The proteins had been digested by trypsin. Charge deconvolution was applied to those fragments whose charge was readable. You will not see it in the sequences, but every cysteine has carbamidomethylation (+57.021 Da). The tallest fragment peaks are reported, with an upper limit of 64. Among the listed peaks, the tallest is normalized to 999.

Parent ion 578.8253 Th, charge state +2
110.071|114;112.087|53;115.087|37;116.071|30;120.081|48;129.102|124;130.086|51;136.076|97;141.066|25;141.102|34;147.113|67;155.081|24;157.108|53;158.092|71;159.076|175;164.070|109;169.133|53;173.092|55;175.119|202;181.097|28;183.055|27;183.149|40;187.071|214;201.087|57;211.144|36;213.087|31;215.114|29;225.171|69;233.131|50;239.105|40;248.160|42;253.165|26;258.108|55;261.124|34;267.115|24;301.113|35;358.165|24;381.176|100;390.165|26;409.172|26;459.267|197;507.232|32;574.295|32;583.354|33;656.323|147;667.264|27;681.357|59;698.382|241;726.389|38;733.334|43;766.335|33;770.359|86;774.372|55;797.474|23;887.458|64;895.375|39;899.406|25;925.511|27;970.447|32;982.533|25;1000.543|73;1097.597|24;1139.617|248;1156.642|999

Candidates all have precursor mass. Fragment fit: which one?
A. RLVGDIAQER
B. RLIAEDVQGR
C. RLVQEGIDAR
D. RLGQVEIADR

B = RLIAEDVQGR.

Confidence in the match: almost certain
Peak identities: 175.119 -> y1, 459.267 -> y4, 574.295 -> y5, 774.372 -> y7, 887.458 -> y8, 1000.543 -> y9, 583.354 -> b5, 698.382 -> b6, 925.511 -> b8, 982.533 -> b9, 157.108 -> y1-H2O, 158.092 -> y1-NH3, 215.114 -> y2-NH3, 253.165 -> b2-NH3, 681.357 -> b6-NH3, 1156.642 -> parent, 112.087 -> immonium R-NH3